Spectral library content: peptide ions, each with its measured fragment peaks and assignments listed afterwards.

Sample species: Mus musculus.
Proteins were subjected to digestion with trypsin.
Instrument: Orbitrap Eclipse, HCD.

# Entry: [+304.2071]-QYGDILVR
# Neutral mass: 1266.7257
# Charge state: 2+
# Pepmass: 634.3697
110.071: 41
116.071: 36
123.623: 21
136.076: 75 [imm. Y]
142.097: 39
158.092: 85 [y_1-NH3]
175.119: 555 [y_1]
181.595: 120
181.602: 47
185.165: 41
199.108: 51
199.180: 34
213.160: 44
227.103: 181
227.175: 42
230.170: 223
232.177: 37
233.180: 56
248.194: 25
257.161: 135 [y_2-NH3]
274.187: 44 [y_2]
286.140: 26 [internal GDI]
298.176: 67
305.215: 180 [tag ion]
326.171: 109
336.119: 126 [internal YGD]
370.245: 67 [y_3-NH3]
376.288: 92
387.271: 68 [y_3]
388.288: 27
399.224: 36 [internal GDIL]
404.283: 270
405.279: 60 [a_1]
406.262: 74
418.298: 32
421.208: 45
433.273: 224 [b_1]
434.257: 289
449.203: 49 [internal YGDI]
451.320: 223
483.329: 26 [y_4-NH3]
500.355: 999 [y_4]
505.294: 70
505.330: 64
510.340: 41
517.367: 59
519.310: 89
533.326: 82
534.291: 26
534.341: 287
552.367: 96
562.286: 33
564.403: 49
596.336: 48 [b_2]
598.357: 42 [y_5-NH3]
603.277: 27
604.363: 83
611.260: 24
612.259: 36
615.382: 28 [y_5]
616.435: 28
632.393: 33
636.408: 67
652.401: 27
653.358: 34 [b_3]
661.354: 21
664.476: 33
672.404: 62 [y_6]
703.430: 43
704.433: 54
726.349: 23
768.384: 718 [b_4]
779.495: 29
816.514: 35
835.467: 155 [y_7]
853.474: 33 [a_5]
881.468: 264 [b_5]
942.557: 27
963.524: 28
966.556: 24 [a_6]
994.552: 159 [b_6]
1020.548: 38
1038.568: 139
1038.655: 21
1090.570: 50
1092.582: 56
1093.584: 150
1095.588: 120
1106.594: 91
1106.692: 69
1107.595: 282
1109.605: 201
1110.607: 857
1110.699: 46
1111.607: 938
1111.698: 65
1112.706: 91
1137.597: 26
1138.602: 63
1139.603: 66
Conf.: 99%

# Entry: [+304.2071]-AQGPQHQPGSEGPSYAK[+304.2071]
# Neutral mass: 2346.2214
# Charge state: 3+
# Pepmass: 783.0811
110.068: 34
110.071: 954 [imm. H]
115.086: 72
117.066: 40
136.075: 54 [imm. Y]
148.747: 41
148.756: 51
148.764: 56
148.774: 123
148.784: 184
148.792: 276
148.802: 169
148.813: 109
148.822: 42
148.830: 41
148.892: 35
155.081: 147 [internal GP]
155.092: 167
157.097: 34
172.108: 87
175.119: 55
181.593: 65
181.599: 319
209.091: 43
221.103: 47
224.103: 38 [internal PGS-H2O]
226.118: 58 [internal PQ]
230.170: 169
232.177: 76
242.113: 133 [internal PGS]
248.114: 46
248.194: 40
249.098: 63
256.092: 70 [internal GSE-H2O]
266.125: 236 [internal QH]
274.103: 67 [internal GSE]
274.565: 35
281.169: 83
283.140: 58 [internal QGP]
302.153: 49
305.214: 239 [tag ion]
309.295: 36
325.151: 69
338.210: 42
343.161: 64
348.257: 169 [a_1]
353.145: 78
376.251: 474 [b_1]
377.158: 42
388.287: 56
410.167: 43
418.299: 40
428.176: 48 [internal PGSEG]
439.744: 89
440.261: 66
448.256: 208
451.320: 506 [y_1]
457.351: 35
462.254: 211 [b_6^2]
463.096: 41
470.768: 430
476.313: 60 [a_2]
504.310: 471 [b_2]
512.785: 51
522.357: 309 [y_2]
526.284: 281 [b_7^2]
544.303: 74 [b_3-NH3]
548.257: 85
560.329: 44
561.332: 668 [b_3]
587.347: 48
594.255: 37
658.383: 47 [b_4]
675.411: 185
683.469: 129
685.420: 153 [y_3]
758.448: 308 [a_5]
766.378: 82
766.459: 92
772.454: 65 [y_4]
786.443: 999 [b_5]
819.208: 44
869.506: 222 [y_5]
895.441: 60
895.506: 194 [a_6]
897.444: 49
923.501: 199 [b_6]
926.526: 231 [y_6]
940.529: 108
994.637: 39
1015.567: 46
1023.563: 48 [a_7]
1051.562: 78 [b_7]
1055.569: 44 [y_7]
1095.221: 35
1136.535: 40
1157.728: 35
1296.674: 198 [y_10]
1516.598: 36
1835.388: 39
Conf.: 99%

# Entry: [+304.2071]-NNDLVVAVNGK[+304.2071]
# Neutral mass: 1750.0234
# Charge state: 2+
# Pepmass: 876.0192
110.071: 71
111.883: 26
112.087: 88
115.087: 75
120.081: 36
121.475: 37
136.076: 86
137.086: 38
138.055: 45
143.142: 33
145.436: 36
147.214: 34
149.796: 33
157.177: 38
158.092: 63
161.233: 39
167.081: 101
167.118: 41
173.150: 61
175.119: 151
178.166: 47
179.170: 96
181.419: 40
181.593: 160
181.600: 742
185.092: 69
195.113: 46
197.129: 41
198.698: 42
207.765: 45
211.667: 46
212.103: 46
226.119: 90
228.142: 45
230.170: 431
232.177: 87
233.180: 153
235.241: 44
255.145: 67
305.215: 394 [tag ion]
314.811: 40
323.225: 152
343.160: 49 [internal NDL]
376.251: 54
376.287: 71
392.247: 50
398.168: 74
404.283: 159
406.262: 97
418.298: 95
419.258: 165 [b_1]
424.288: 111
434.257: 302
440.261: 47
451.320: 263 [y_1]
452.283: 282
457.205: 55
493.204: 49
508.341: 237 [y_2]
517.366: 61
533.298: 108 [b_2]
551.351: 124
586.367: 134
605.357: 74 [y_3-NH3]
616.282: 49
618.342: 134
622.384: 301 [y_3]
648.327: 999 [b_3]
664.438: 60
689.378: 200
712.776: 53
721.452: 204 [y_4]
733.416: 110 [a_4]
735.416: 62
761.410: 702 [b_4]
790.547: 49
792.489: 206 [y_5]
832.485: 109 [a_5]
843.444: 62
860.479: 564 [b_5]
891.558: 70 [y_6]
914.431: 50
931.559: 53
959.548: 315 [b_6]
1030.581: 162 [b_7]
1143.606: 61
1265.810: 54
1331.632: 58
1589.811: 70
1590.837: 117
1592.851: 72
1594.846: 98
1596.862: 73
1676.249: 57
Conf.: 99%